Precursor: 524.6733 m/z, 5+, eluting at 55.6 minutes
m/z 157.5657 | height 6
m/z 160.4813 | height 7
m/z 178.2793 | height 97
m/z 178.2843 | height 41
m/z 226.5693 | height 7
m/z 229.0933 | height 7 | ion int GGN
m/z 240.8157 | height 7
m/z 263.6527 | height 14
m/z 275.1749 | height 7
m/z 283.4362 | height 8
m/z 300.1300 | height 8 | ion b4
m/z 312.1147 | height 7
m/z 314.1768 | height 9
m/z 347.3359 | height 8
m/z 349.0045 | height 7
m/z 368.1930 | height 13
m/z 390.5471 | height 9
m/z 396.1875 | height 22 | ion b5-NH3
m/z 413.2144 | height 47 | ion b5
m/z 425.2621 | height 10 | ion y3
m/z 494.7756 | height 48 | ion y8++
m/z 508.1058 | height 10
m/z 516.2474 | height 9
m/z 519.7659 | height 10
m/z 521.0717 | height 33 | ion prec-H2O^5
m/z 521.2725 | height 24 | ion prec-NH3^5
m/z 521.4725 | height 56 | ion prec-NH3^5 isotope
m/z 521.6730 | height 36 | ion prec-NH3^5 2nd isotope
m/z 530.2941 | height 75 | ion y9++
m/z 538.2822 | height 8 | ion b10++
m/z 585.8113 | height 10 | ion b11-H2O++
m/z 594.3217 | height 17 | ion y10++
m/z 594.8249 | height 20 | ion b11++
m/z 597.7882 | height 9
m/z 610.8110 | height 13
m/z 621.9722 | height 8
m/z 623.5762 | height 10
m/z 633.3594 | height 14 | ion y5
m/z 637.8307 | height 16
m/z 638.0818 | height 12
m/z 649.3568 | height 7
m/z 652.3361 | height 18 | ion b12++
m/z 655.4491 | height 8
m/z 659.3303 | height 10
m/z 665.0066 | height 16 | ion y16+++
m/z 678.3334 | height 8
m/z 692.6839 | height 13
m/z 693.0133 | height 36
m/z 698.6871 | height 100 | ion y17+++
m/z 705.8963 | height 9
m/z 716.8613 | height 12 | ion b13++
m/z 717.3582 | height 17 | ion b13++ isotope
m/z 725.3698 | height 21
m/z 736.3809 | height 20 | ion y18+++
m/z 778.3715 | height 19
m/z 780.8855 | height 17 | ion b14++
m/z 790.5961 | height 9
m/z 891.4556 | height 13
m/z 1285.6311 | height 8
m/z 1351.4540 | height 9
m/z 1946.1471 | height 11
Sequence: AGGNLLTYRELDEQANQLAHHLR
Confidence in the match: near certain
Elemental formula: C112H179N37O36
Calculated monoisotopic mass: 2618.3313 Da
Matched intensity: 55%
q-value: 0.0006
Organism: Bacillus subtilis

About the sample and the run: The sample is from Bacillus subtilis subsp. subtilis str. 168. In-cell crosslinking mass spectrometry with the cleavable crosslinker DSSO was used to map protein-protein interactions in Bacillus subtilis. For this dataset the soluble proteome of crosslinked cells was separated by protein size exclusion chromatography into pools, each digested, with crosslinked peptides enriched and fractionated by cation exchange and peptide size exclusion chromatography before LC-MS; results were used to validate AlphaFold-Multimer models. The sample: strain: 168; material: cells, soluble proteome; treatment: in-cell crosslinking with DSSO; extract: crosslinked peptides enriched by cation exchange and size exclusion chromatography. Peptides were generated by digestion with trypsin. Acquisition instrument: Orbitrap Fusion Lumos.